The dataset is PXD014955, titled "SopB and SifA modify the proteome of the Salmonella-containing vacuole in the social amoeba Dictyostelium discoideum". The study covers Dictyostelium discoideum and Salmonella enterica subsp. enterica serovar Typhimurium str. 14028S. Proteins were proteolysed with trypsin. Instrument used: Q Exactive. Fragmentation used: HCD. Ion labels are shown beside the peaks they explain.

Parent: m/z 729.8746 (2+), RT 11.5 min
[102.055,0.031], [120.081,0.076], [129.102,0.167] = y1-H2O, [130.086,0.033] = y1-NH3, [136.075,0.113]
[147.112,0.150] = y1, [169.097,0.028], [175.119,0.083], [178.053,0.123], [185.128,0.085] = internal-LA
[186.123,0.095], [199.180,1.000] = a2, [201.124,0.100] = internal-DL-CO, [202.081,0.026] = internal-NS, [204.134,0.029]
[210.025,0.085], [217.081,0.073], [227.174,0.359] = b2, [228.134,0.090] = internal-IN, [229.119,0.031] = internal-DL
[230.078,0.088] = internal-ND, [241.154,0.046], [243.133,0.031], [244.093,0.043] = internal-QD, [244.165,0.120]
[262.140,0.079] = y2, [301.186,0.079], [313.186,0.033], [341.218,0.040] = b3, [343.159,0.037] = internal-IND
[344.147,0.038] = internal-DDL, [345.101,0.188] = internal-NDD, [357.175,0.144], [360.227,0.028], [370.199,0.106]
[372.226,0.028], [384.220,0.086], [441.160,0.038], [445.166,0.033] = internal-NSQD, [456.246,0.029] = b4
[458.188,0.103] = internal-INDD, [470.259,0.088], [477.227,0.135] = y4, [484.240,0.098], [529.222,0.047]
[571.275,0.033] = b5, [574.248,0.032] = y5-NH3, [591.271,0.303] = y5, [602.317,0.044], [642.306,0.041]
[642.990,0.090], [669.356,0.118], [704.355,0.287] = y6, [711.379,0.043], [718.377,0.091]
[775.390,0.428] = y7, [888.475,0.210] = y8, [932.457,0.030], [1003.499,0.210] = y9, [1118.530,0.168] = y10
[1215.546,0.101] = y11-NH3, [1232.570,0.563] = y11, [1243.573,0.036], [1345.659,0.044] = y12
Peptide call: IINDDLALNSQDK, probability 99%
Modified residues: none
Formula: C61H103N17O24
Calculated mass: 1457.7362 Da
Error: -1.1 ppm
Bonds covered: 11 of 12
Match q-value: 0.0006
Protein: Arf guanyl-nucleotide exchange factor (DDB_G0290369, Q54G75)
Location: 715-727
Organism: Dictyostelium discoideum
Order not fixed by the main ion series: S10-Q11